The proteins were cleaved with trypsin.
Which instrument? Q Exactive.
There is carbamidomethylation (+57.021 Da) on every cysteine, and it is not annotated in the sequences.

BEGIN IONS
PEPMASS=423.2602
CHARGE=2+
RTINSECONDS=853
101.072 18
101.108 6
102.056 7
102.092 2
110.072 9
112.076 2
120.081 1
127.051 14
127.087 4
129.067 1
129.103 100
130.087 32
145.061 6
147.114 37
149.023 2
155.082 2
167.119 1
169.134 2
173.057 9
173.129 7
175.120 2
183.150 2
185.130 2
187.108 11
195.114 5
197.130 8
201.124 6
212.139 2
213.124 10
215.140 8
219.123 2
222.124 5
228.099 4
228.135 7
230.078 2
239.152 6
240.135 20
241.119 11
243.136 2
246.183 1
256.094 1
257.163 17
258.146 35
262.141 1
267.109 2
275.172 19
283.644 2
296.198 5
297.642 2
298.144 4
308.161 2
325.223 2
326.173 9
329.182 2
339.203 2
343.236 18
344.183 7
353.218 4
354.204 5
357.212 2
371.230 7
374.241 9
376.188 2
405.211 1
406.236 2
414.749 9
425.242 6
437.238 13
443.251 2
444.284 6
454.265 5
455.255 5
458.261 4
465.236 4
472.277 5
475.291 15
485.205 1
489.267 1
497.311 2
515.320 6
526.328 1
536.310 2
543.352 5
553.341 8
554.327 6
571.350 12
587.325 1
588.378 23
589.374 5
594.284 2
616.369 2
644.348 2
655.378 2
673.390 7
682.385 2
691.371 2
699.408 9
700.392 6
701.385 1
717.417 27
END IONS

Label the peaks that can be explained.
y1 (147.114), y2 (275.172), y3 (374.241), y4 (475.291), y5 (588.378), y6 (717.417), b2 (258.146), b3 (371.230), b4 (472.277), b5 (571.350), b6 (699.408), y1-H2O (129.103), y1-NH3 (130.087), y2-H2O (257.163), y3-NH3 (357.212), y4-NH3 (458.261), y6-NH3 (700.392), b2-H2O (240.135), b2-NH3 (241.119), b3-H2O (353.218), b3-NH3 (354.204), b4-H2O (454.265), b4-NH3 (455.255), b5-H2O (553.341), b6-NH3 (682.385), a1 (101.108), a3 (343.236), a4 (444.284), a5 (543.352), p-NH3(2+) (414.749), TV-CO internal (173.129), IT-H2O internal (197.130), TV internal (201.124), IT internal (215.140), VQ internal (228.135), EI internal (243.136), EIT-H2O internal (326.173), TVQ internal (329.182), EIT internal (344.183), EITV internal (443.251), imm(Q) (101.072), imm(E) (102.056)

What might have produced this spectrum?
1) KEITVQK | 0.99